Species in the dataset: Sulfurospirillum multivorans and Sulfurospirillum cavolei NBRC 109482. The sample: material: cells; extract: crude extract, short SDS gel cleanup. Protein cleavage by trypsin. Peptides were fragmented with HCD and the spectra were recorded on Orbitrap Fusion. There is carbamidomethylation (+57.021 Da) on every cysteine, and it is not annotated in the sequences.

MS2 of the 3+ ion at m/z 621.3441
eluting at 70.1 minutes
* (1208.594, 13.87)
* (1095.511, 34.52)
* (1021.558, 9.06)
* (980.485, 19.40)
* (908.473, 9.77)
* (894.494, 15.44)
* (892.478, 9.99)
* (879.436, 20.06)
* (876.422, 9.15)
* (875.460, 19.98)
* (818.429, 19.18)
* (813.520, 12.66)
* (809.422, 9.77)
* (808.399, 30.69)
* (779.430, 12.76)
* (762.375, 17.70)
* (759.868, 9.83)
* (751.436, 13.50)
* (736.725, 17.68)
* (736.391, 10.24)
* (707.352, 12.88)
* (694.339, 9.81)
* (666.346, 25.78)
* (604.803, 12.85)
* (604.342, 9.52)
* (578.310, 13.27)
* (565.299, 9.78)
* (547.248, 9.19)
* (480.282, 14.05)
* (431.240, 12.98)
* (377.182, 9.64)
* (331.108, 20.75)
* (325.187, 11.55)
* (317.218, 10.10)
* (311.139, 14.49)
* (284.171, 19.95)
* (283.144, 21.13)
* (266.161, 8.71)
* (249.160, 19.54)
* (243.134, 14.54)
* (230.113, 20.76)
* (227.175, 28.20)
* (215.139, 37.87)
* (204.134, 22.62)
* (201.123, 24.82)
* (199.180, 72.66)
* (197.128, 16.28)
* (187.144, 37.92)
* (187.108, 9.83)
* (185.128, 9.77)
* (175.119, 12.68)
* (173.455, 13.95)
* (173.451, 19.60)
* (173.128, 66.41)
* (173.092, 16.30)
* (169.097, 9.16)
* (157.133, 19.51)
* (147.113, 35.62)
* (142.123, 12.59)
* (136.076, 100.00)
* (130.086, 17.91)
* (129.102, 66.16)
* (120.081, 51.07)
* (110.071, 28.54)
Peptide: LLEIDKELELGEYIGK - very strong
Mods: none | Monoisotopic mass: 1861.0084 Da | Mass error: +1.1 ppm | Taxon: Sulfurospirillum multivorans | Order not fixed by the main ion series: E3-E7, G11-E12
Peaks accounted for: y1-H2O (129.10), y1-NH3 (130.09), imm Y (136.08), y1 (147.11), y2-NH3 (187.11), a2 (199.18), y2 (204.13), b2 (227.18), y3 (317.22), y4 (480.28), y6 (666.35), y7 (779.43), y14-H2O^2 (809.42), y14^2 (818.43), y8 (908.47), y9 (1021.56)